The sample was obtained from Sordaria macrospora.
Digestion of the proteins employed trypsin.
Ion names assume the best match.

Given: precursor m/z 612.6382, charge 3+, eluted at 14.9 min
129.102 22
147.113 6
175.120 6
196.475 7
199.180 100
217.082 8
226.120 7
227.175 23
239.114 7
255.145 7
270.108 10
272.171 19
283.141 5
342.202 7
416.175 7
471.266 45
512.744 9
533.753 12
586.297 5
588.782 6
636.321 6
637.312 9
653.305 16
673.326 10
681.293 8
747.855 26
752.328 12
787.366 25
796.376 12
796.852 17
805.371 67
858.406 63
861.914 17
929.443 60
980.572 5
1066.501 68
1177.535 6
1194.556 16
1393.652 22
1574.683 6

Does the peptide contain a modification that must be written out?
Negative.

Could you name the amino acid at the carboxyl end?
Arginine (R)

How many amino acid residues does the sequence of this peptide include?
A total of 17 residues.

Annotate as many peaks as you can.
y1 175.120
y2 272.171
y4 471.266
y5 586.297
y6 673.326
y7 787.366
y8 858.406
y9 929.443
y10 1066.501
y10++ 533.753
y11 1194.556
y13 1393.652
y14++ 747.855
y15++ 805.371
y16++ 861.914
b2 227.175
b3 342.202
y2-NH3 255.145
y11-NH3 1177.535
y11-H2O++ 588.782
y12-NH3++ 653.305
y15-NH3++ 796.852
a2 199.180
int. DT 217.082
int. QP 226.120
int. DTAQ 416.175

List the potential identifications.
LLDTAQQHAANSDAQPR
Conf.: very high, 99%